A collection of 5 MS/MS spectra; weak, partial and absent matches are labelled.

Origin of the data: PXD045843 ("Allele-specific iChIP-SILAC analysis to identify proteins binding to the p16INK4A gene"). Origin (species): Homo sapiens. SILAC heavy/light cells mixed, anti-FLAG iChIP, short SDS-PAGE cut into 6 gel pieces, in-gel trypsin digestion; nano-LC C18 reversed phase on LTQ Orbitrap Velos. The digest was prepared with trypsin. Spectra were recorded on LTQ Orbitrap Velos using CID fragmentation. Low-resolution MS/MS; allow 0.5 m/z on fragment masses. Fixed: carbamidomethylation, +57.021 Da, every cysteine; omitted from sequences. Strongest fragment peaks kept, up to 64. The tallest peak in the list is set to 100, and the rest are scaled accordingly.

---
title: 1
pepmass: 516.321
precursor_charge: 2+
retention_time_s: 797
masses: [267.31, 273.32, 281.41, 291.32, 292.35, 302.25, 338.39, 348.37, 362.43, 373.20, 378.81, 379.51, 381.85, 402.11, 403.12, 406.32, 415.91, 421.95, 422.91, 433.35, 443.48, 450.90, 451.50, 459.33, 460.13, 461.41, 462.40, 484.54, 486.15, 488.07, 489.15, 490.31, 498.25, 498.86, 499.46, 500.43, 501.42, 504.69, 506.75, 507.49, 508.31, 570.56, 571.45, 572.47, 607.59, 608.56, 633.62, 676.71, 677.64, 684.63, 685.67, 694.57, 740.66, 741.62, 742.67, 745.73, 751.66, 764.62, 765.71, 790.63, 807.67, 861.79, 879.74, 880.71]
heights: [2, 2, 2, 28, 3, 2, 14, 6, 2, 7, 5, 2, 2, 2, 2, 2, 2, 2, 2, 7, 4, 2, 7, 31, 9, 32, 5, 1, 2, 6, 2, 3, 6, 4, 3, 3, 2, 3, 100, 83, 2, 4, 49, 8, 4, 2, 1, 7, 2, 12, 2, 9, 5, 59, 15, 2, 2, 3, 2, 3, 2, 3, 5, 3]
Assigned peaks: y3 +NAK(+6) (338.39) | y4 +R(+6) (500.43) | y5 +A (571.45) | b4 (461.41) | b6 +AR(+6) (694.57) | b8 +NA (879.74) | b4-H2O (443.48) | b7-H2O (790.63) | a4 (433.35) | p-H2O++ (507.49) | b4 13C (462.40) | y5 13C (572.47) | b8 13C (880.71)
Proposed peptides: {"VVYVAR(+6)NAK(+6)": "70%"}

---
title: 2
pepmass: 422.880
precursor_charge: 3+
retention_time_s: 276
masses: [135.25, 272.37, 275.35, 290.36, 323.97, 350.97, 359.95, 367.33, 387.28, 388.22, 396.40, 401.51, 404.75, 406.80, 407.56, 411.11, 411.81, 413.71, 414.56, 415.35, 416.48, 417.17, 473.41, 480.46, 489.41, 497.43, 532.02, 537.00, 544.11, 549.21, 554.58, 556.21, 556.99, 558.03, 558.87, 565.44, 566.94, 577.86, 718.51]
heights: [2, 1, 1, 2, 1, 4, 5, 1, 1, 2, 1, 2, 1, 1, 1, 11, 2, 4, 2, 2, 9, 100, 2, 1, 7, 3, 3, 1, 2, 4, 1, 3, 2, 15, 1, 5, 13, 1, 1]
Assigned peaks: y2 +HK(+6) (290.36) | y6++ (359.95) | y10++ (565.44) | b9++ (489.41) | b10++ +H (558.03) | y6-H2O++ (350.97) | p-H2O+++ (417.17)
Proposed peptides: {"HGGYK(+6)PSDEHK(+6)": "99%"}
Modifications: a heavy SILAC label on K5 and a heavy SILAC label on K11
Calculated mass: 1265.6192 Da
Organism: Homo sapiens
Order taken from the database: G2-K5, P6-E9

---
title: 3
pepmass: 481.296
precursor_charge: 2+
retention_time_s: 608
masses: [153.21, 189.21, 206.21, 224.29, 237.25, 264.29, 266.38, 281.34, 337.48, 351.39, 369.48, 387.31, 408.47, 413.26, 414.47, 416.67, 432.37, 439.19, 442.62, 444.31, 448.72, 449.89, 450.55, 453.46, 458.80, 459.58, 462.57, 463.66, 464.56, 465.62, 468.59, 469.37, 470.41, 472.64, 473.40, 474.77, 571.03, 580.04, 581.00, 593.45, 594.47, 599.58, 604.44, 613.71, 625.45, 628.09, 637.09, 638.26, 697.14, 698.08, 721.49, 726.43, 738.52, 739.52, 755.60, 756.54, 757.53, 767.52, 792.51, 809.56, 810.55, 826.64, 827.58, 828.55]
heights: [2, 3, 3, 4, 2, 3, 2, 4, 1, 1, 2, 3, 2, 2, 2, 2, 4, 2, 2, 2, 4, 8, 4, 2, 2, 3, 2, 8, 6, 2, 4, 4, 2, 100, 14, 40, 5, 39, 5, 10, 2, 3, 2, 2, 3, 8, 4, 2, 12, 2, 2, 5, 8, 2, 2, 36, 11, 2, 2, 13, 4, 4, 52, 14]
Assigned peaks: y1 +K(+6) (153.21) | y2 +A (224.29) | y6 (593.45) | y7 +Y (756.54) | y8 +A (827.58) | y8++ (414.47) | b6 (625.45) | b7 +L (738.52) | b8 +A (809.56) | b2-NH3 (189.21) | p-H2O++ (472.64) | y6 13C (594.47) | y7 13C (757.53) | y8 13C (828.55)
Proposed peptides: {"K(+6)AYGQALAK(+6)": "99%"}
Modifications: a heavy SILAC label on K1 and a heavy SILAC label on K9
Calculated mass: 960.5795 Da
Organism: Homo sapiens
Order taken from the database: G4-A6

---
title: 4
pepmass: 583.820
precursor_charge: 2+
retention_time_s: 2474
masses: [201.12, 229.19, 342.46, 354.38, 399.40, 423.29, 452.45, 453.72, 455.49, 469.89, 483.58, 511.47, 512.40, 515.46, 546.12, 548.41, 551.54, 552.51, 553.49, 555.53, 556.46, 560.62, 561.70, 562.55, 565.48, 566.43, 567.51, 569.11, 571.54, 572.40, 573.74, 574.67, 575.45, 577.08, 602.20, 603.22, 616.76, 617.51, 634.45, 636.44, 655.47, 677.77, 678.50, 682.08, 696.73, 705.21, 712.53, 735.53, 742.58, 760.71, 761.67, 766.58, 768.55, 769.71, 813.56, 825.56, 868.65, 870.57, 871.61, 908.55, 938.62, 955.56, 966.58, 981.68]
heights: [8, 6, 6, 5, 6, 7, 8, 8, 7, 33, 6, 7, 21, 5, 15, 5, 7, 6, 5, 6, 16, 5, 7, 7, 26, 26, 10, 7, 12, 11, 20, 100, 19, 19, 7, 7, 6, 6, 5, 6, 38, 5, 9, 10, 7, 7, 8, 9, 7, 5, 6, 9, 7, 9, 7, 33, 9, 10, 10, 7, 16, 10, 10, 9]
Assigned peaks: y4 (354.38) | y5 +T (455.49) | y7 +AE (655.47) | y8 +L (768.55) | y9 +G (825.56) | y10 +I (938.62) | y10++ (469.89) | b2 +DI (229.19) | b4 +IG (399.40) | b5 +L (512.40) | b7 +AE (712.53) | b8 +T (813.56) | b9 +G (870.57) | y6-H2O (566.43) | b6-H2O (565.48) | a2 (201.12) | p-H2O++ (574.67) | y6-H2O 13C (567.51)
Proposed peptides: {"DIIGLAETGSGK(+6)": "99%"}
Modifications: a heavy SILAC label on K12
Calculated mass: 1165.6286 Da
Organism: Homo sapiens
Order taken from the database: D1-I2, A6-E7, S10-K12

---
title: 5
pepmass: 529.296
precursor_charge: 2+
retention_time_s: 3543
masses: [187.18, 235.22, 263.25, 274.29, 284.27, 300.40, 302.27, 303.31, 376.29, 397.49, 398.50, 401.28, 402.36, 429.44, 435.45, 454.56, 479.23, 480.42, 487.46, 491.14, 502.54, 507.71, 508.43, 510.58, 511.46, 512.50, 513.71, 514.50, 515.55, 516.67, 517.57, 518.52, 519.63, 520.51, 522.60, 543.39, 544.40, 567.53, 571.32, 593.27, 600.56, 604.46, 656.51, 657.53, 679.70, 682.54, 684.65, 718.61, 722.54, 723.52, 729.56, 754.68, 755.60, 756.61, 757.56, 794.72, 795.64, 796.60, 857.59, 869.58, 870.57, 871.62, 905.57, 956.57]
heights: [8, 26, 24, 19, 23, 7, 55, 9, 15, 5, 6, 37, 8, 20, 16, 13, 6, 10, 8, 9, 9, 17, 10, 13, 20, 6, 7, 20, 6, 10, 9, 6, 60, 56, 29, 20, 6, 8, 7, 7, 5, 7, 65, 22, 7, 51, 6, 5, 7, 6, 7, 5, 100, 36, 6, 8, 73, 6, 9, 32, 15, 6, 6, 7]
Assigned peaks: y4 (454.56) | y5 +L (567.53) | y5++ (284.27) | y6 +D (682.54) | y7 +I (795.64) | y7++ (398.50) | b2 +DF (263.25) | b3 +I (376.29) | b5 +DL (604.46) | b8 +TLS (905.57) | a2 (235.22) | y7 13C (796.60)
Proposed peptides: {"DFIDLTLSK(+6)": "95%"}
Modifications: a heavy SILAC label on K9
Calculated mass: 1056.5799 Da
Organism: Homo sapiens
Order taken from the database: D1-F2, T6-S8